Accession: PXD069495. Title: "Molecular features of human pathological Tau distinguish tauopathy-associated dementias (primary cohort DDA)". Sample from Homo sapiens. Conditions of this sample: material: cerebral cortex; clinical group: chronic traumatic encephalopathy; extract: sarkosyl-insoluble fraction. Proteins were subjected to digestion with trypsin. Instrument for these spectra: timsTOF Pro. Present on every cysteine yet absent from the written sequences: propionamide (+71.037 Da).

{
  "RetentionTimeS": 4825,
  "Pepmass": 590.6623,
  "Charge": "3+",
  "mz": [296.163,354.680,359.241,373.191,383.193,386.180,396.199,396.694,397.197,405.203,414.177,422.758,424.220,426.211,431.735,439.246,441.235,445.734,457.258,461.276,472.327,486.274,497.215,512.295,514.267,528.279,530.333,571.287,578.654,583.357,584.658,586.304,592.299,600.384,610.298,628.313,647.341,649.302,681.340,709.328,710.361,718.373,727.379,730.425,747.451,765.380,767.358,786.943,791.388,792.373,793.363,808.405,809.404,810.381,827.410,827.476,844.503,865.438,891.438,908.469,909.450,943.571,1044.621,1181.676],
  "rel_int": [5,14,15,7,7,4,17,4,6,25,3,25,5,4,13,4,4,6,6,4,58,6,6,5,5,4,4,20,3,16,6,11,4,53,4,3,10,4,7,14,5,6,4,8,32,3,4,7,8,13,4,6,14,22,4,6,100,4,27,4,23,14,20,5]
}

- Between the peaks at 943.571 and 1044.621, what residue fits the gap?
  Delta = 101.050; match: threonine (T) (residue mass 101.048).

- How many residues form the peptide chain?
  15 amino acid residues.

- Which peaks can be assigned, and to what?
  y3 at 359.241, y4 at 472.327, y5 at 600.384, y6 at 747.451, y7 at 844.503, y7++ at 422.758, y8 at 943.571, y9 at 1044.621, y10 at 1181.676, b7 at 827.410, y5-NH3 at 583.357, y6-NH3 at 730.425, y7-NH3 at 827.476, b3-NH3 at 296.163, b4-H2O at 424.220, b5-H2O at 571.287, b6-NH3 at 709.328, b6-H2O++ at 354.680, b7-H2O at 809.404, b7-NH3 at 810.381, b7-H2O++ at 405.203, b8-H2O at 908.469, b8-NH3 at 909.450, prec-H2O+++ at 584.658, int(FHT) at 386.180, int(EFH) at 414.177, int(PFQL) at 486.274

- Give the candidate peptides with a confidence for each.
  QALEFHTVPFQLLAR (secure)

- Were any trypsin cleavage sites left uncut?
  None.

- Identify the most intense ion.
  m/z 844.503 is labelled y7, which refers to the last 7 residues (PFQLLAR), charge 1+.

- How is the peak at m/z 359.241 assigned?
  The signal at m/z 359.241 is annotated y3: the last 3 residues (LAR), charge 1+.

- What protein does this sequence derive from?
  Galectin-3-binding protein (LGALS3BP, Q08380), residues 379 to 393.